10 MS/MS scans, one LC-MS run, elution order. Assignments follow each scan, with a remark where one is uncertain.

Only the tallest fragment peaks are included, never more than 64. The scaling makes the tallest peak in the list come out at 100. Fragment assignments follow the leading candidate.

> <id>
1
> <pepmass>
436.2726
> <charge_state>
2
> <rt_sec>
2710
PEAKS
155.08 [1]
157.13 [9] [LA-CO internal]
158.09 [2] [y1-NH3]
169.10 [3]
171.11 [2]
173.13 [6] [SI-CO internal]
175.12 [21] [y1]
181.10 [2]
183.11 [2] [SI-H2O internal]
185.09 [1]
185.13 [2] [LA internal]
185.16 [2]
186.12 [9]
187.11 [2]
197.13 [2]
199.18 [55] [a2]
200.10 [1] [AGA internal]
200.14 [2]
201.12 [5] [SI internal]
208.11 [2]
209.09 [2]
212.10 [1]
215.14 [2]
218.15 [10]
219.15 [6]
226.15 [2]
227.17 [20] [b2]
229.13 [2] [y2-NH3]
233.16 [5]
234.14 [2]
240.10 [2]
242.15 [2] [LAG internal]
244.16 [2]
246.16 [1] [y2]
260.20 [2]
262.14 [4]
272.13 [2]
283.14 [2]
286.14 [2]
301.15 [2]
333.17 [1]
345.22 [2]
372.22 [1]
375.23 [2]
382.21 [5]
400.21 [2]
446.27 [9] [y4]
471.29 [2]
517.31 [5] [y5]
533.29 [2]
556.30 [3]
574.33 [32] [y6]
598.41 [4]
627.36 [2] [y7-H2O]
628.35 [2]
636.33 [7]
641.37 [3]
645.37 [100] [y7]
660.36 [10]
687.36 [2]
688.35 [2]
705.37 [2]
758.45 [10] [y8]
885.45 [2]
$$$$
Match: ILAGASIAR
Match probability: 0.98
Could also be: none in contention
Precursor mass error: +2.2 ppm
Measured neutral mass: 870.531 Da
Order not fixed by the main ion series: S6-I7

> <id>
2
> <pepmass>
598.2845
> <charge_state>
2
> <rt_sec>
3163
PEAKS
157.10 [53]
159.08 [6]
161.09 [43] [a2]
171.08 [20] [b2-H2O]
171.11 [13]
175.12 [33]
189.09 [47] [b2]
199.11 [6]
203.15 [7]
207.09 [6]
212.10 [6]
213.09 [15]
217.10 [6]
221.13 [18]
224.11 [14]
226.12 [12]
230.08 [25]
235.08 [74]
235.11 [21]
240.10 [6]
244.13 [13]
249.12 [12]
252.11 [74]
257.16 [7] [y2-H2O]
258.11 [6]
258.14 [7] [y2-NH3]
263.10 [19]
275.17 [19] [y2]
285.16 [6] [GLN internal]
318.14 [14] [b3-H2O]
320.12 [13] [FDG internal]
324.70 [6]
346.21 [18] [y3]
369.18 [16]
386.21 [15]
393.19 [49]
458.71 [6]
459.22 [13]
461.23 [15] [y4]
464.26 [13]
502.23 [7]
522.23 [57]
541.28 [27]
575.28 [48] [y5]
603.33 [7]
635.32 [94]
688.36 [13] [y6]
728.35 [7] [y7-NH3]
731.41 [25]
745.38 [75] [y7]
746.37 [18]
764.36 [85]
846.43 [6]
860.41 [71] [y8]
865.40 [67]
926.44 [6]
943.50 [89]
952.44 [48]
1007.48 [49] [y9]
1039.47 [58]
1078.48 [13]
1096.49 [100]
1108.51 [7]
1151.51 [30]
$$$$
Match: STFDGLNDAQK
Match probability: 0.99
Could also be: none in contention
Precursor mass error: +2.3 ppm
Measured neutral mass: 1194.554 Da
Order not fixed by the main ion series: S1-T2, Q10-K11

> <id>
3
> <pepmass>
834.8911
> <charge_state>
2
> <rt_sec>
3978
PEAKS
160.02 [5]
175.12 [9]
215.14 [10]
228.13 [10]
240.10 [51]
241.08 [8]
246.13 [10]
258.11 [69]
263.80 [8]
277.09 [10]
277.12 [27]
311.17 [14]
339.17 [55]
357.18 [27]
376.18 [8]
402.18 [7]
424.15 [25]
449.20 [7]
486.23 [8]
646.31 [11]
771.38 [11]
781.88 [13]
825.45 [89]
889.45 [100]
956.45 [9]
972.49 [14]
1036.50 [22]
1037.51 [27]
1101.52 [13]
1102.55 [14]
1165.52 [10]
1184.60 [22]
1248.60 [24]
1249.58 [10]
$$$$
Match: unassigned
Measured neutral mass: 1667.768 Da

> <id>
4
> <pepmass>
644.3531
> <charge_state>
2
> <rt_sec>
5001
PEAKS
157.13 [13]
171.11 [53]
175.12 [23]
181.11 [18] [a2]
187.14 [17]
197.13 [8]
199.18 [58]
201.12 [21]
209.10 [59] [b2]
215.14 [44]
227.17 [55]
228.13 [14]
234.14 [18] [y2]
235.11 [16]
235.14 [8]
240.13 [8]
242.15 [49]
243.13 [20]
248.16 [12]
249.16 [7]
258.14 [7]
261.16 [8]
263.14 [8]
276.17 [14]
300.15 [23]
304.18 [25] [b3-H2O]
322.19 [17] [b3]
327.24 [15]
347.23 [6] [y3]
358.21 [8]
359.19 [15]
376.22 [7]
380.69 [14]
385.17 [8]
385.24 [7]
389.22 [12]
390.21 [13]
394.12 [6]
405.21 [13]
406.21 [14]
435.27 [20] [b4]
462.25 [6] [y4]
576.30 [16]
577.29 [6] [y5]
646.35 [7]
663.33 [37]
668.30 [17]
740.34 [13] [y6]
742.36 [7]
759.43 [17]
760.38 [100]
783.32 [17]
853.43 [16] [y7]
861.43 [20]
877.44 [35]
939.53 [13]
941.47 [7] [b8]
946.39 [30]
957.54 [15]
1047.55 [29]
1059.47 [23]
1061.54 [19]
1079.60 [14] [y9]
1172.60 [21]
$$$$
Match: HALIIYDDLSK
Match probability: 0.95
Could also be: none in contention
Precursor mass error: +3.6 ppm
Measured neutral mass: 1286.692 Da
Order not fixed by the main ion series: H1-A2, S10-K11

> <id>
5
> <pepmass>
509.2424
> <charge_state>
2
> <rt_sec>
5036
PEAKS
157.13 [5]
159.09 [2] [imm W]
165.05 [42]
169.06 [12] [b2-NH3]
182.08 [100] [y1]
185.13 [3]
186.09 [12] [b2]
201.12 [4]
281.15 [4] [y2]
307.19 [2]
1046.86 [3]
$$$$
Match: GQWHVEVY
Match probability: 0.55
Could also be: none in contention
Measured neutral mass: 1016.470 Da

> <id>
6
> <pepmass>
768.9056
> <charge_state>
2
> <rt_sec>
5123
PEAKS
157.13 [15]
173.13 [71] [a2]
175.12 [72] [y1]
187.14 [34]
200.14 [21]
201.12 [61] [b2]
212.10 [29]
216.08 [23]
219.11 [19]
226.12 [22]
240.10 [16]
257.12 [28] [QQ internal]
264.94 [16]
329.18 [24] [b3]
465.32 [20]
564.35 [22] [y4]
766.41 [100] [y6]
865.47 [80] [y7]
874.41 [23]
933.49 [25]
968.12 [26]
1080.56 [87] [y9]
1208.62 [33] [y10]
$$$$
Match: SLQQSQVSDLYLR
Match probability: 0.98
Could also be: none in contention
Precursor mass error: +1.5 ppm
Measured neutral mass: 1535.797 Da
Order not fixed by the main ion series: S1-L2, S5-Q6, S8-D9, L10-L12

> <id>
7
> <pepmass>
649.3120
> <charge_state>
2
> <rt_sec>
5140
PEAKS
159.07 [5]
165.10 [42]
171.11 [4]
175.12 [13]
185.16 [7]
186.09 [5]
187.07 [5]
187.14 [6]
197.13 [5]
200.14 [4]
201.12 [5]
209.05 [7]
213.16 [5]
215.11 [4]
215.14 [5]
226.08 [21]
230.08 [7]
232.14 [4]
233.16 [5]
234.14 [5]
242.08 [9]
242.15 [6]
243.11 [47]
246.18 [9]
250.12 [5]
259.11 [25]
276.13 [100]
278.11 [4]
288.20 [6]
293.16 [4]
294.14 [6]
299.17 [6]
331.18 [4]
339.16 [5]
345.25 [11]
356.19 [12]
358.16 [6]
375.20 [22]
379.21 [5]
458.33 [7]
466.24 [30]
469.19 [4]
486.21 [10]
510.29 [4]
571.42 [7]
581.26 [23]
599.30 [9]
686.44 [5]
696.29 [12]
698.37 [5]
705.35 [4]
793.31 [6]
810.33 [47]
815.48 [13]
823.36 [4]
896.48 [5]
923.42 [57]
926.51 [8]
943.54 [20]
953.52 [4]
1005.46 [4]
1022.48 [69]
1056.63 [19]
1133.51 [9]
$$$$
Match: no confident match
Measured neutral mass: 1296.609 Da

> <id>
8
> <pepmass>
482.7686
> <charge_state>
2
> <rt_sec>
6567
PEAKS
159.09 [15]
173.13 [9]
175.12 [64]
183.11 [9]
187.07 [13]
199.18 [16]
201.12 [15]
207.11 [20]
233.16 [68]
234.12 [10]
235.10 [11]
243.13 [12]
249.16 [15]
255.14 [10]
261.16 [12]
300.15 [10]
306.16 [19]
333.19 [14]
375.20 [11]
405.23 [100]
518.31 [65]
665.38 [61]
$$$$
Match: unidentified
Measured neutral mass: 963.523 Da

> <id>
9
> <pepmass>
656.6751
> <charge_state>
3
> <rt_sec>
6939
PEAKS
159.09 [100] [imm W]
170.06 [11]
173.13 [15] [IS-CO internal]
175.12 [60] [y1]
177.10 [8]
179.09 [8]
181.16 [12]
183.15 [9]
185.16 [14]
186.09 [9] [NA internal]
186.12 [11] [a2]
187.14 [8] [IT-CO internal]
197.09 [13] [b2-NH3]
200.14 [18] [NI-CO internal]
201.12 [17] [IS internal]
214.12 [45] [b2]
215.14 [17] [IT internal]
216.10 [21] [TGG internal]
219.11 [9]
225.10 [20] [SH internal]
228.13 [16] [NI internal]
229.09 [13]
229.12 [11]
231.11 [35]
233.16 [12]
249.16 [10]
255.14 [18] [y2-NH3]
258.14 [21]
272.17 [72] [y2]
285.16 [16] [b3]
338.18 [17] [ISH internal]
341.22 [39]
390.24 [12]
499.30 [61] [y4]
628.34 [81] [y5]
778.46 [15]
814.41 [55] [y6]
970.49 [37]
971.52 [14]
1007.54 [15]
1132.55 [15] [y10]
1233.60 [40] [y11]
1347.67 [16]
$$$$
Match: VNAISHITGGGFWENIPR
Match probability: 0.99
Could also be: none in contention
Precursor mass error: +1.1 ppm
Measured neutral mass: 1967.003 Da
Order not fixed by the main ion series: V1-N2, I4-I7, G9-F12, N15-I16

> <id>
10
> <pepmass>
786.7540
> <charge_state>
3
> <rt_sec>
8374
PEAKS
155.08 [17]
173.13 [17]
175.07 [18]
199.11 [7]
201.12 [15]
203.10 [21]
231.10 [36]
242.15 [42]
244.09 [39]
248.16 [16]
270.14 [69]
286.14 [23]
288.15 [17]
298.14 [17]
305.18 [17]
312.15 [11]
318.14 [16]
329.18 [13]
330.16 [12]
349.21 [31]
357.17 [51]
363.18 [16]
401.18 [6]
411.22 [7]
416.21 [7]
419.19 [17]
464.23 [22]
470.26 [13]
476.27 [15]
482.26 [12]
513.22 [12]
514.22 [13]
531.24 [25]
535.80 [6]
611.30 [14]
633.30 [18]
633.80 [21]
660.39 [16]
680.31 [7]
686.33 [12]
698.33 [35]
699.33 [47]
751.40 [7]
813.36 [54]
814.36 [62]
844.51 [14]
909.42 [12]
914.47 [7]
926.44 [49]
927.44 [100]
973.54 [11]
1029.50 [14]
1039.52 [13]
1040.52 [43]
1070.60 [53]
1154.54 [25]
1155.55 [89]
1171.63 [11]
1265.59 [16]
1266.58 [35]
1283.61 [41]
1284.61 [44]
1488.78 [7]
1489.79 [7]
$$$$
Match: no reliable match
Measured neutral mass: 2357.240 Da

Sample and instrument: Protein digestion was performed with trypsin. Analysis was carried out on Q Exactive.